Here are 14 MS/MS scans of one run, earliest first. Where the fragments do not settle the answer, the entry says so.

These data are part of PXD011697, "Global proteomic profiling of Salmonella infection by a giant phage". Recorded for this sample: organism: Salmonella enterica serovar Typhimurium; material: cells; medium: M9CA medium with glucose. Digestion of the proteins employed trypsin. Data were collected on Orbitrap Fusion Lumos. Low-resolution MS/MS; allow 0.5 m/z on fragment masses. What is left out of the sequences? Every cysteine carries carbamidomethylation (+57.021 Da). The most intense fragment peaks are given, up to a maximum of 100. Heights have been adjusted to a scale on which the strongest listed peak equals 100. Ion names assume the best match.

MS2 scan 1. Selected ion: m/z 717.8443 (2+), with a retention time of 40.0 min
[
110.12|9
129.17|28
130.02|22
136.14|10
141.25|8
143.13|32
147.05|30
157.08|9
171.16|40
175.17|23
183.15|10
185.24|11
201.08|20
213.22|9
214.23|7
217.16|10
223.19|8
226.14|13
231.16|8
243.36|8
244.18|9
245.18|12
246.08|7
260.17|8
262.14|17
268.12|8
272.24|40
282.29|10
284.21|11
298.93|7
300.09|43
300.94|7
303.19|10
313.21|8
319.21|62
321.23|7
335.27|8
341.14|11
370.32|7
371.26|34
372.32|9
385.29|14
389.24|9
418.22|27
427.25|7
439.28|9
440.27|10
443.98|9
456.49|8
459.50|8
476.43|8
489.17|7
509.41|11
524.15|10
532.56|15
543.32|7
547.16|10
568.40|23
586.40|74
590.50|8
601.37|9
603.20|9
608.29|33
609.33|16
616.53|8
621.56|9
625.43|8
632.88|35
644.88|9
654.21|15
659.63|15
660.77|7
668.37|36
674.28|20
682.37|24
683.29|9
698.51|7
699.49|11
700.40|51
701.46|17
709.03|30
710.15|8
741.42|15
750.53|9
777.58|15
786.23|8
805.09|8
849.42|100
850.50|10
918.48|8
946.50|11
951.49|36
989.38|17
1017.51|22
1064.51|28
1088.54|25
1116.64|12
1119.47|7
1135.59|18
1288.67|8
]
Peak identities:
ion	m/z
y1+ +K	147.05
y2+ +D	262.14
y3+ +G	319.21
y4+ +V	418.22
y5+ +A	489.17
y6+ +P	586.40
y9+ +NND(na)	951.49
y9++	476.43
y10+ +I	1064.51
y11+ +A	1135.59
y12++ +E	632.88
y13++ +A	668.37
b2+ +VA	171.16
b3+ +E	300.09
b4+ +A	371.26
b8+	849.42
b9+ +P	946.50
b10+ +A	1017.51
b11+ +V	1116.64
b13+ +GD	1288.67
y1-H2O+	129.17
y2-H2O+	244.18
y2-NH3+	245.18
a2+	143.13
a3+	272.24
a9+	918.48
a11+	1088.54
y6-H2O+ or y11++	568.40
parent-H2O++	709.03
b4+ isotope	372.32
b8+ isotope	850.50
Interpretation: VAEAINNDPAVGDK, carrying a sodium ion in place of a proton (+21.982 Da) at an undetermined site [probable]

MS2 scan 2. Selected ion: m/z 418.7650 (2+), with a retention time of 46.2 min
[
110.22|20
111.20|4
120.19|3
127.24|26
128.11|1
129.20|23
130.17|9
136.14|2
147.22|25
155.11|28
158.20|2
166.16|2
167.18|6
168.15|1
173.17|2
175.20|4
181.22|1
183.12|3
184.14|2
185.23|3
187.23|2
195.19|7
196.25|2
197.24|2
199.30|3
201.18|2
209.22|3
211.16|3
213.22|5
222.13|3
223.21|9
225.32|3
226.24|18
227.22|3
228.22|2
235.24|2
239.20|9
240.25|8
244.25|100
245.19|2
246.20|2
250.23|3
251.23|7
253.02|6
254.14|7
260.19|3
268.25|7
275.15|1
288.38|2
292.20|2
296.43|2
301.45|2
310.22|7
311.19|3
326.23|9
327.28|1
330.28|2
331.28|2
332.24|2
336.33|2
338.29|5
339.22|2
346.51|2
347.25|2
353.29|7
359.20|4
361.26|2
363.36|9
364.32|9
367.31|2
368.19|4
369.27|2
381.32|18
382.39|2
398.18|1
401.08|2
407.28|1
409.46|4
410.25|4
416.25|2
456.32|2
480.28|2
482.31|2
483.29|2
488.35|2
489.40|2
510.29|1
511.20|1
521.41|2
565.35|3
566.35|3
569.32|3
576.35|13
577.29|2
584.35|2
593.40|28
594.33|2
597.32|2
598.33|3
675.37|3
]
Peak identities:
ion	m/z
y1+ +K	147.22
y2+ +P	244.25
y3+ +D	359.20
y4+ +P	456.32
y5+ +L	569.32
b1+ +(+26)-K	155.11
b2+ +I	268.25
b3+ +L	381.32
b5+ +PD	593.40
y1-H2O+	129.20
y2-H2O+	226.24
b2-H2O+	250.23
b2-NH3+	251.23
b3-H2O+	363.36
b3-NH3+	364.32
b5-NH3+	576.35
a1+	127.24
a3+	353.29
b3+ isotope	382.39
b5-NH3+ isotope	577.29
b5+ isotope	594.33
Interpretation: (+26)-KILPDPK [probable]
Calculated mass: 835.5167 Da
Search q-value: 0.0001

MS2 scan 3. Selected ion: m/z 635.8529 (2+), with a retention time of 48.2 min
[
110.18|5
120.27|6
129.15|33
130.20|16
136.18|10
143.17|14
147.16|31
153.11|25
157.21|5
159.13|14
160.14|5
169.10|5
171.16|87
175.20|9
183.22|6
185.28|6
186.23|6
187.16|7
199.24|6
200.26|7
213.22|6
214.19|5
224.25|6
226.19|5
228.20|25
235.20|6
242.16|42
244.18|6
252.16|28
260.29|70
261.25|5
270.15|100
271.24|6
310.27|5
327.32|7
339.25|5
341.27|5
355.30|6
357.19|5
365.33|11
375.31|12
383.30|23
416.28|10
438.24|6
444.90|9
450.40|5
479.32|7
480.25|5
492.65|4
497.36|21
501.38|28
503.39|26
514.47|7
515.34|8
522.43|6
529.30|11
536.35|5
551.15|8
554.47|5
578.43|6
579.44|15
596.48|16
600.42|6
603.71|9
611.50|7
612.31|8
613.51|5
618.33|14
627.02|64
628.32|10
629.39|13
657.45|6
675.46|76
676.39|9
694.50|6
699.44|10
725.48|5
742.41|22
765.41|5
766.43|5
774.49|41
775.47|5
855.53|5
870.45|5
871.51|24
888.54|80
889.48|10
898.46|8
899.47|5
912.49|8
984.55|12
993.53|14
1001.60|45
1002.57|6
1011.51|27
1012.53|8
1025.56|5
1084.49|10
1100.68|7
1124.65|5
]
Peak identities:
ion	m/z
y1+ +K	147.16
y2+ +L	260.29
y3+ +D	375.31
y4+ +K	503.39
y5+ +D	618.33
y6+ +G	675.46
y7+ +V	774.49
y8+ +N	888.54
y8++	444.90
y9+ +L	1001.60
y9++	501.38
y10+ +V	1100.68
b2+ +(ac)-AG	171.16
b3+ +V	270.15
b4+ +L	383.30
b5+ +N	497.36
b6+ +V	596.48
b10+	1011.51
b11+ +L	1124.65
y1-H2O+	129.15
y3-H2O+	357.19
y5-H2O+	600.42
y6-H2O+	657.45
y8-H2O+	870.45
y8-NH3+	871.51
y9-NH3+	984.55
b2-H2O+	153.11
b3-H2O+	252.16
b4-H2O+	365.33
b5-H2O+	479.32
b6-H2O+	578.43
b10-H2O+	993.53
a2+	143.17
a3+	242.16
a4+	355.30
y11++ or b6-NH3+	579.44
parent-H2O++	627.02
y6+ isotope	676.39
y7+ isotope	775.47
y8+ isotope	889.48
y9+ isotope	1002.57
b10+ isotope	1012.53
Interpretation: (ac)-AGVLNVGDKDLK [likely]

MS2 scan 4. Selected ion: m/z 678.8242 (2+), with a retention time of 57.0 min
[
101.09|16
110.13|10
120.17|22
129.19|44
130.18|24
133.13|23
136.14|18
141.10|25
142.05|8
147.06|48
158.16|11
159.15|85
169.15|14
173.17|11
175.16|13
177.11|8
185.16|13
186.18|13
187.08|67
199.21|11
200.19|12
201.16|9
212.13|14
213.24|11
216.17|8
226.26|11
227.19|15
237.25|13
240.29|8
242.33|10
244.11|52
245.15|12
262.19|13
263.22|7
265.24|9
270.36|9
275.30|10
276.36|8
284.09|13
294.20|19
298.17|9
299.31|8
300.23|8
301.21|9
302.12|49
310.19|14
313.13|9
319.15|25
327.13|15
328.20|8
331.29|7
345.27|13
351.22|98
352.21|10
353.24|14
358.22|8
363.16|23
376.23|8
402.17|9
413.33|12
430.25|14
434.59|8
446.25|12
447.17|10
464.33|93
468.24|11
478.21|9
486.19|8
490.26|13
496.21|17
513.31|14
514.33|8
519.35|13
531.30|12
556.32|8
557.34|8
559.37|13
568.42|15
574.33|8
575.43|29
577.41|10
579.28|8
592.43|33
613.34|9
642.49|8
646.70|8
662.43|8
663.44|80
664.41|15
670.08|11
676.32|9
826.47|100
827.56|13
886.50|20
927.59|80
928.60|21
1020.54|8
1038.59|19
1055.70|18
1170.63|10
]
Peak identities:
ion	m/z
y1+ +K	147.06
y2+ +F	294.20
y3+ +G	351.22
y4+ +I	464.33
y5+ +Q	592.43
y6+ +A	663.44
y7+ +Y	826.47
y8+ +T	927.59
y9+ +Q	1055.70
y10+ +D	1170.63
b2+ +N(deam)A	187.08
b3+ +D	302.12
b4+ +Q	430.25
b5+ +T	531.30
y1-H2O+	129.19
y5-H2O+	574.33
y9-NH3+	1038.59
b2-H2O+	169.15
b3-H2O+	284.09
b5-H2O+	513.31
b6-H2O+	676.32
a2+	159.15
a4+	402.17
parent-H2O++	670.08
imm(F)	120.17
imm(Y)	136.14
y3+ isotope	352.21
y6+ isotope	664.41
y7+ isotope	827.56
y8+ isotope	928.60
Interpretation: N(deam)ADQTYAQIGFK [confident]
Calculated mass: 1355.6357 Da
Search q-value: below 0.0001

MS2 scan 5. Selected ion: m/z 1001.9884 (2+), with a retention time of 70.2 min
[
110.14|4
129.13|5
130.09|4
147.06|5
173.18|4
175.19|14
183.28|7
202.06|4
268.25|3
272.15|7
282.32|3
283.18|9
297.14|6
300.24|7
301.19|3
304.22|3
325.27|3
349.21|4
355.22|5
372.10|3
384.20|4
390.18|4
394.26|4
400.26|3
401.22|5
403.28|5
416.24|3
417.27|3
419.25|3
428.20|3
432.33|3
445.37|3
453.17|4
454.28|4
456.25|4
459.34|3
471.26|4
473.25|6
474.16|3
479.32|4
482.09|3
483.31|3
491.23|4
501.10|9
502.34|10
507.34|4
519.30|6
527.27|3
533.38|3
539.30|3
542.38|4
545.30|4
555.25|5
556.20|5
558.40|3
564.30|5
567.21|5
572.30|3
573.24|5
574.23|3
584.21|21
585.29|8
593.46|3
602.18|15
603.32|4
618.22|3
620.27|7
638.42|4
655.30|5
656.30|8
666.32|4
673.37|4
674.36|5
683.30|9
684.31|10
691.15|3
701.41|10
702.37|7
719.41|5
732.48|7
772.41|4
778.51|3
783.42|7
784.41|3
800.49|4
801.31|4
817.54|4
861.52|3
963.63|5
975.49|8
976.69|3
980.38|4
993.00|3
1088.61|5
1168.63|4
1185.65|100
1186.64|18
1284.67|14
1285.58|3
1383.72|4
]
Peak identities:
ion	m/z
y1+ +R	175.19
y2+ +E	304.22
y3+ +V	403.28
y4+ +V	502.34
y6+ +TE	732.48
y7+ +E	861.52
y8+ +N	975.49
y9+ +I	1088.61
y10+ +P	1185.65
y11+ +V	1284.67
y12+ +V	1383.72
b3+ +EGN	301.19
b4+ +W(diox)	519.30
b5+ +T	620.27
b6+ +V	719.41
y10-NH3+	1168.63
b3-H2O+	283.18
b4-H2O+	501.10
b5-H2O+	602.18
b6-H2O+	701.41
b7-H2O+	800.49
a4+	491.23
y8+ isotope	976.69
y10+ isotope	1186.64
y11+ isotope	1285.58
Interpretation: EGNW(diox)TVVPINETEVVER [probable]
Calculated mass: 2001.9643 Da
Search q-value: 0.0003

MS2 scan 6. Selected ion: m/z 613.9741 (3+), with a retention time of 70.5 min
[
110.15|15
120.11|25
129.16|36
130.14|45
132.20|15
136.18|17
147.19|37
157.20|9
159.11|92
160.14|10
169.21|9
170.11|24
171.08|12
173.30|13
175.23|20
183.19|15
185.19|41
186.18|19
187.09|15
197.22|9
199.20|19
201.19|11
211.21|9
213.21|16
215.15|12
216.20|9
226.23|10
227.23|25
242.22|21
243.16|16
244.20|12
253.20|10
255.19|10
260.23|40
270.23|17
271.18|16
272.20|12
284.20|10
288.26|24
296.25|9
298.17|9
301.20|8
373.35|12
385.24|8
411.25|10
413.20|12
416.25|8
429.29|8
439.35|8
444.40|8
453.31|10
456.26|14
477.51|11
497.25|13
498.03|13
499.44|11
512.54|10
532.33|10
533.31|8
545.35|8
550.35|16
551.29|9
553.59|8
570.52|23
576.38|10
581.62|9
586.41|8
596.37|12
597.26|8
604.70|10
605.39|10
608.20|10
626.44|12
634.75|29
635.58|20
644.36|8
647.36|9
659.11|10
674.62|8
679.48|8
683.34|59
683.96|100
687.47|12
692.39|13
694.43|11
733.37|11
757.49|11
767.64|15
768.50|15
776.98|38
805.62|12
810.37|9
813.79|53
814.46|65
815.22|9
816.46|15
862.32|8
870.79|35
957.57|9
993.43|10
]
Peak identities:
ion	m/z
y1+ +K	147.19
y2+ +L	260.23
y3+ +L	373.35
y4+ +A	444.40
y7+ +GSV	687.47
y8+ +E	816.46
y9++ +H	477.51
y11++ +GE	570.52
y13++ +PE	683.34
b2+ +WT	288.26
b6+	757.49
b10++	605.39
y1-H2O+	129.16
b2-H2O+	270.23
b3-H2O+ or y13+++	456.26
imm(H)	110.15
imm(W)	159.11
Interpretation: WTWPEGEHEGSVALLK via the M+1 peak [confident]
Calculated mass: 1837.8999 Da
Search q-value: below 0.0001

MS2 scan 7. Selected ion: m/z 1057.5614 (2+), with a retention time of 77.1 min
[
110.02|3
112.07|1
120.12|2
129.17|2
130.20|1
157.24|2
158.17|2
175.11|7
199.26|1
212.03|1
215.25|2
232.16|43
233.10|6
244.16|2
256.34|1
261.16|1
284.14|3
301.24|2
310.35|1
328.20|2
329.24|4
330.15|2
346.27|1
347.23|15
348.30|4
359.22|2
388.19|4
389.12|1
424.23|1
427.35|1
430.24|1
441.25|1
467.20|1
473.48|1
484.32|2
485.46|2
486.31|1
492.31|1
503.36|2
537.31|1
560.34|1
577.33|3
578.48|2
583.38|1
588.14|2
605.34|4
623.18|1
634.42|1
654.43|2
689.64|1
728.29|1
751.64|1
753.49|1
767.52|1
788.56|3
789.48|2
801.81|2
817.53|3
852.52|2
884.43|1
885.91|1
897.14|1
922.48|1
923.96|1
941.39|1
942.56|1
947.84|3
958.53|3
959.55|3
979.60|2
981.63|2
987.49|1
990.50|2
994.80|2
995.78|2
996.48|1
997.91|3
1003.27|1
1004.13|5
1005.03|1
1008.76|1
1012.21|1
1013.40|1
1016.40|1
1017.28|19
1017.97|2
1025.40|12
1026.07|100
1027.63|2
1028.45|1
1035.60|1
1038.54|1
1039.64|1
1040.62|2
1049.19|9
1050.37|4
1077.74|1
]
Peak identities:
ion	m/z
y1+ +R	175.11
y2+ +G	232.16
y3+ +N(deam)	347.23
b5+	605.34
y1-H2O+	157.24
y3-H2O+	329.24
a5+	577.33
a7+	788.56
imm(H)	110.02
Interpretation: RSTIFPNM(ox)IGLTIAVHN(deam)GR [probable]
Calculated mass: 2113.1102 Da
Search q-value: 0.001

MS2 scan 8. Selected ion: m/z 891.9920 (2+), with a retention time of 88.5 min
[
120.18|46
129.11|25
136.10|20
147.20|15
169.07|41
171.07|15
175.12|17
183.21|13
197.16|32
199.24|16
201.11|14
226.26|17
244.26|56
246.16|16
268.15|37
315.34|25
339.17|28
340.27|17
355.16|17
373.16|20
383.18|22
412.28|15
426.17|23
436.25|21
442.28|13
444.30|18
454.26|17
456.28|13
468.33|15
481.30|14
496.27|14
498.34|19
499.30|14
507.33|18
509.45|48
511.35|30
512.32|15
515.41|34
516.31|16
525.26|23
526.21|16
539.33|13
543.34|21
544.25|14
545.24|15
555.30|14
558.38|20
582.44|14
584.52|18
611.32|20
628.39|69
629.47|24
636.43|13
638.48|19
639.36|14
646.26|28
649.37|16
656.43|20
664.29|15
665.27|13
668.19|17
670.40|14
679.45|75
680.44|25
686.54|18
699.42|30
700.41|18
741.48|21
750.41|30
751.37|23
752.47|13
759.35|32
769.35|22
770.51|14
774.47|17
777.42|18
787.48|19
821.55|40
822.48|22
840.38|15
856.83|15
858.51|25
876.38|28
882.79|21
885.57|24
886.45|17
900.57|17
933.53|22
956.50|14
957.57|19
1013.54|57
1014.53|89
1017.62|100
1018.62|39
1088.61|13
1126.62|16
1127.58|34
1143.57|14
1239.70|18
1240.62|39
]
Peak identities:
ion	m/z
y1+ +K	147.20
y2+ +V	246.16
y6+	628.39
y7+ +A	699.42
y8+ +W	885.57
y9+ +A	956.50
y10+ +G	1013.54
y10++	507.33
y11+ +L	1126.62
y12+ +L	1239.70
b4+	373.16
b6+ +GI	543.34
b7+ +L	656.43
b8+ +L	769.35
b4-H2O+	355.16
b5-H2O+	412.28
b6-H2O+	525.26
b7-H2O+	638.48
a8+	741.48
a2+ or y1-H2O+	129.11
y6-NH3+ or y12-H2O++	611.32
parent-H2O++	882.79
y6+ isotope	629.47
y7+ isotope	700.41
y8+ isotope	886.45
Interpretation: VGTDGILLGAWAPVADVK via the M+1 peak [confident]
Calculated mass: 1780.9723 Da
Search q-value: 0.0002

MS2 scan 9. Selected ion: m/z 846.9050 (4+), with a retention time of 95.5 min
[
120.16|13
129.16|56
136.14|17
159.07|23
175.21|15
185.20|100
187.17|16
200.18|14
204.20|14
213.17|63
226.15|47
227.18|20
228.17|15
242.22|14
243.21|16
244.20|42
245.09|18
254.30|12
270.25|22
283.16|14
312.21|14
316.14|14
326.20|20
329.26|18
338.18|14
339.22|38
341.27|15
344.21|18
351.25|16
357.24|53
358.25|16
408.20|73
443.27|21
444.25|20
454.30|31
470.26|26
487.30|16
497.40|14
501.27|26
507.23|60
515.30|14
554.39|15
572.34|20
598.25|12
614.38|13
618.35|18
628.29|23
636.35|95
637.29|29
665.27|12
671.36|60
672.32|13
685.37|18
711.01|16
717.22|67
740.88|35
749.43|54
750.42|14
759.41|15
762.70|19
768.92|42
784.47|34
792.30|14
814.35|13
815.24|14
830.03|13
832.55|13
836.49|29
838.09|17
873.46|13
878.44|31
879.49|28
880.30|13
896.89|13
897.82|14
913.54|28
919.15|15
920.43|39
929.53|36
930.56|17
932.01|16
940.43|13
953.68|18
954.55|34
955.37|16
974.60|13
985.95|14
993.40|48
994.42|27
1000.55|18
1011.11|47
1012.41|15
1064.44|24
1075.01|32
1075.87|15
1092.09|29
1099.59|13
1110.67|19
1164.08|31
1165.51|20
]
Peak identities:
ion	m/z
y2+ +GK	204.20
y3+ +M(ox)	351.25
y4+ +G	408.20
y5+ +V	507.23
y5++	254.30
y6+ +E	636.35
y7+ +L	749.43
y8+ +E	878.44
y9+ +D	993.40
y10+ +A	1064.44
y11+ +T	1165.51
b2+ +DK	244.20
b3+ +L	357.24
b5+ +SA	515.30
b16++	919.15
b17++ +A	954.55
b18++ +I	1011.11
b19++ +Q	1075.01
b19+++	717.22
b20++ +A	1110.67
b20+++	740.88
y1-H2O+	129.16
y2-NH3+	187.17
y6-H2O+	618.35
b2-H2O+	226.15
b3-H2O+	339.22
a3+	329.26
a5+	487.30
b3+ isotope	358.25
y6+ isotope	637.29
y7+ isotope	750.42
y9+ isotope	994.42
Interpretation: DKLSAITDW(diox)SAENVHHAIQATADELEVGM(ox)GK [possible]

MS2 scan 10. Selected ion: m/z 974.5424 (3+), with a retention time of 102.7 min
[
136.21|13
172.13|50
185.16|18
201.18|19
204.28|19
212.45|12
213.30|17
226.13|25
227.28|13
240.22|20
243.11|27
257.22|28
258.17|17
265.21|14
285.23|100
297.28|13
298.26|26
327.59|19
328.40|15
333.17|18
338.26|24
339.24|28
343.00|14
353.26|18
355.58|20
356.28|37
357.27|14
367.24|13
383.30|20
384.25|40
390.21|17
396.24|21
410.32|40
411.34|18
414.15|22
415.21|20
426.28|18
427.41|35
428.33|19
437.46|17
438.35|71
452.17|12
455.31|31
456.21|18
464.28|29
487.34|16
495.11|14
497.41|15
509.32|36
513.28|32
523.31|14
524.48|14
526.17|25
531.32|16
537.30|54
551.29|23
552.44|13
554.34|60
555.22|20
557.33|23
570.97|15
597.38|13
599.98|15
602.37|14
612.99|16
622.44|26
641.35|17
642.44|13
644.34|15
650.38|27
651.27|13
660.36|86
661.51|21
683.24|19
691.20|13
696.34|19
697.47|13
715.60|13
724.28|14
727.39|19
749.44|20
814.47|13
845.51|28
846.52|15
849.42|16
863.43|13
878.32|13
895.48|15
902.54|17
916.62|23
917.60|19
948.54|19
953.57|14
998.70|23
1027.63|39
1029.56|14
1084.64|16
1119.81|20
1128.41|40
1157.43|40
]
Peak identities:
ion	m/z
y2+ +GK	204.28
y3+ +E	333.17
y4+ +M	464.28
y6+ +PV	660.36
y8+ +GK	845.51
y9+ +A	916.62
y10+ +L	1029.56
y20++	948.54
y22++ +GT	1027.63
y23++ +N	1084.64
y24++ +S	1128.41
b2+ +GN	172.13
b3+ +L	285.23
b4+ +V	384.25
b5+ +A	455.31
b6+ +V	554.34
b4-NH3+	367.24
a3+	257.22
a4+	356.28
b6+ isotope	555.22
y6+ isotope	661.51
y8+ isotope	846.52
Interpretation: GNLVAVISNGTAVLGLGN(deam)IGALAGKPVMEGK [likely]; alternatively GNLVAVISN(deam)GTAVLGLGNIGALAGKPVMEGK [unlikely]
Too few site-determining ions to place the modification firmly.

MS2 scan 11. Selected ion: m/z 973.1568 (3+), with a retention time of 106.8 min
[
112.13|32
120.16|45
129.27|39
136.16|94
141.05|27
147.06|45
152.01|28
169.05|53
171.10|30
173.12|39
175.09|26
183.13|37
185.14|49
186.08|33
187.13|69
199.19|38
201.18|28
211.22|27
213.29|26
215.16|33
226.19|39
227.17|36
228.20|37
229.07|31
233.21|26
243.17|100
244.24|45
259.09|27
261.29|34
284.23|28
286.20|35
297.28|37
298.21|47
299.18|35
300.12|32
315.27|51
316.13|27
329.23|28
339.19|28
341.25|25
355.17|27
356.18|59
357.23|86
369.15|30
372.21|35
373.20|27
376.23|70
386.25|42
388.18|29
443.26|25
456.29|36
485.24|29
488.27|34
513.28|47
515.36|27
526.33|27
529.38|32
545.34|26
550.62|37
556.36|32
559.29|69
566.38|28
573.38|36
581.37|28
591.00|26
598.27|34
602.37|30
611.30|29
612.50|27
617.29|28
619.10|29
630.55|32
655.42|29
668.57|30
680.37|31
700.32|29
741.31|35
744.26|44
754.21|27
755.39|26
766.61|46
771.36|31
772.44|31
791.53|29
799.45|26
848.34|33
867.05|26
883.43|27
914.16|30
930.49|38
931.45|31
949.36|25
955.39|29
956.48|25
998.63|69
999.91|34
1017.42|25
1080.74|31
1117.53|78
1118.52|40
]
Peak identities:
ion	m/z
y1+ +K	147.06
y4+ +WLL	559.29
y7+ +SDS	848.34
y10+ +PAT	1117.53
b4+	357.23
b6+ +AG	485.24
b9+ +SGA	700.32
b10+ +V	799.45
b11+ +M	930.49
y3-H2O+	355.17
b4-H2O+	339.19
b8-H2O+	611.30
b15-H2O++	655.42
y8+ or b21++	949.36
y10+ isotope	1118.52
Interpretation: AGLDAGSGAVMVALNSLN(deam)GTPATSDSWLLK [likely]; alternatively AGLDAGSGAVMVALN(deam)SLNGTPATSDSWLLK [unlikely]

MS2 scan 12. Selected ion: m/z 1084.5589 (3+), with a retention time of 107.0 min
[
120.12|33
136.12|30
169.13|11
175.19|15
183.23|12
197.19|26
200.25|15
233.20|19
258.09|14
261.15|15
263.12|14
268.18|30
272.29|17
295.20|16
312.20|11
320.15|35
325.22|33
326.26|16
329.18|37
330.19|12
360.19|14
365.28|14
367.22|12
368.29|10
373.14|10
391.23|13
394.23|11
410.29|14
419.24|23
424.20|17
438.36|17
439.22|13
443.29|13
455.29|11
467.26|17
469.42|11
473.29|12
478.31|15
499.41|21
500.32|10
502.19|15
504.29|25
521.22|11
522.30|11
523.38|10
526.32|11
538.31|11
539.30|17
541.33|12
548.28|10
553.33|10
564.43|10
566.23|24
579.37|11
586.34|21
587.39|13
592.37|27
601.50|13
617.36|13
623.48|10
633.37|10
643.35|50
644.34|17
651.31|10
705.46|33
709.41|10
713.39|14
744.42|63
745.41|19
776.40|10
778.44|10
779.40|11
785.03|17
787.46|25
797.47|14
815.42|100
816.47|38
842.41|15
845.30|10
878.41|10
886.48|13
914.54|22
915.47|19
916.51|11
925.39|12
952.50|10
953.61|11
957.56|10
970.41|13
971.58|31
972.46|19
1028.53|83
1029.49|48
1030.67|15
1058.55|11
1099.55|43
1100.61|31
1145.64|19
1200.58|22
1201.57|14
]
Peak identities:
ion	m/z
y3+ +YGK	367.22
y4+ +H	504.29
y5+ +L	617.36
y7+ +GL	787.46
y8+ +V	886.48
y9+ +A	957.56
y10+ +T	1058.55
y11+ +S	1145.64
b2+ +(+26)-IG	197.19
b3+ +A	268.18
b4+ +P	365.28
b5+ +L	478.31
b6+ +N	592.37
b7+ +I	705.46
b16++	842.41
y6-NH3+	713.39
a2+	169.13
imm(Y)	136.12
Interpretation: (+26)-IGAPLNITGLTDYAQEPYYSTAVGLLHYGK [probable]
Calculated mass: 3250.6550 Da
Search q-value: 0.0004

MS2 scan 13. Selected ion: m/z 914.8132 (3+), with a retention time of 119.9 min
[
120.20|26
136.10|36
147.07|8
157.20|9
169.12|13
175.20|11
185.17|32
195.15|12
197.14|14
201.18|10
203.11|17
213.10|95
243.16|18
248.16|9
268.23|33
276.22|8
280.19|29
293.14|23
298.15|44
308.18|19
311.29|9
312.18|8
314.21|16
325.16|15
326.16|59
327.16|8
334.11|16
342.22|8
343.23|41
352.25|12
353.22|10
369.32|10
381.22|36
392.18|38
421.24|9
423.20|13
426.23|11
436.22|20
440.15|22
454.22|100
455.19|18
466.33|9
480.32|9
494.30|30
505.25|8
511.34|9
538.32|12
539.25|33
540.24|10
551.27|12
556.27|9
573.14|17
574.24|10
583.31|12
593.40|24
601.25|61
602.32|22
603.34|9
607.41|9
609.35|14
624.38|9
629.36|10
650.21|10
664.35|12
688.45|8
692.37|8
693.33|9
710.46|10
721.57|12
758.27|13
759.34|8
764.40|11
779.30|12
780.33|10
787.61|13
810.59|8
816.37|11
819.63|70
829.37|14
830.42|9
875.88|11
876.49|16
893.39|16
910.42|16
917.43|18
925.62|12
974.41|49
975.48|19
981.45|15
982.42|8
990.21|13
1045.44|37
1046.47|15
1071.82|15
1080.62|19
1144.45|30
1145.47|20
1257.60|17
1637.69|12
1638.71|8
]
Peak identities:
ion	m/z
y1+ +R	175.20
y2+ +H	312.18
y7+	816.37
y8+ +T	917.43
y9+ +G	974.41
y10+ +A	1045.44
y11+ +V	1144.45
y12+ +I	1257.60
y12++	629.36
y14++ +AL	721.57
y16+ +PV	1637.69
y16++	819.63
y18++ +VI	925.62
y19++ +E	990.21
y20++ +Y	1071.82
b2+ +(+26)-EG	213.10
b3+ +L	326.16
b4+ +Q	454.22
b5+ +F	601.25
b6+ +Y	764.40
b7+ +E	893.39
b4-H2O+	436.22
a3+	298.15
a4+	426.23
y3++ or a2+	185.17
y17++ or b16-H2O++	875.88
imm(Y)	136.10
b4+ isotope	455.19
b5+ isotope	602.32
y9+ isotope	975.48
y10+ isotope	1046.47
y11+ isotope	1145.47
y16+ isotope	1638.71
Interpretation: (+26)-EGLQFYEVIPVALIVAGTQM(ox)ATGHR [probable]
Calculated mass: 2741.4211 Da
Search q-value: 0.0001

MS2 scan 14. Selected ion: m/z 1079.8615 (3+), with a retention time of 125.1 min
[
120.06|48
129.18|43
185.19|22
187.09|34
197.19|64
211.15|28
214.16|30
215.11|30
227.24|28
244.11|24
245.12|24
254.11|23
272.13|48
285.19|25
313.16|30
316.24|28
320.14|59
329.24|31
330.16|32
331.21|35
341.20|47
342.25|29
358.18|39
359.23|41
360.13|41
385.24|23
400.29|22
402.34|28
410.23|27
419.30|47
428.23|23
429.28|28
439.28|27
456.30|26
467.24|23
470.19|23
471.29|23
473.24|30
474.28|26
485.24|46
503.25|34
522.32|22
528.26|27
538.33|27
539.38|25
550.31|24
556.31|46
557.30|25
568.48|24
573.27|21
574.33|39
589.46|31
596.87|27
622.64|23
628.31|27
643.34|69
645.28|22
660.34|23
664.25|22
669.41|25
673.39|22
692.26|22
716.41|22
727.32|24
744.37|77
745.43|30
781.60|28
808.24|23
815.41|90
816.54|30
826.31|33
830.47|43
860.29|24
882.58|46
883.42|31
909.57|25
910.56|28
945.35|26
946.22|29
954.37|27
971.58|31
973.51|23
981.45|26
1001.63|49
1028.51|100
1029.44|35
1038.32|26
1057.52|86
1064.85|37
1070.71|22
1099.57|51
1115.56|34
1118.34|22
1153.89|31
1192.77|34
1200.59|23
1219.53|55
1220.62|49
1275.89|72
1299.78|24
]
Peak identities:
ion	m/z
y3+ +ALK	331.21
y4+ +A	402.34
y6+ +NE	645.28
y7+ +A	716.41
y9+ +GG	830.47
y12++ +PAH	568.48
y13+ +G	1192.77
y13++	596.87
y19++	910.56
y20++ +A	946.22
y21++ +A	981.45
y22++ +I	1038.32
y23++ +C	1118.34
y24++ +A	1153.89
y26++ +PF	1275.89
b3+ +(ac)-TAG	272.13
b4+ +S	359.23
b6+ +SG	503.25
b7+ +A	574.33
y1-H2O+	129.18
y4-NH3+	385.24
y6-NH3+	628.31
b3-H2O+	254.11
b5-H2O+	428.23
a2+	187.09
a3+	244.11
a8+	660.34
imm(F)	120.06
Interpretation: (ac)-TAGSSGANPFACIAAGIASLWGPAHGGANEAALK [probable]
Calculated mass: 3236.5673 Da
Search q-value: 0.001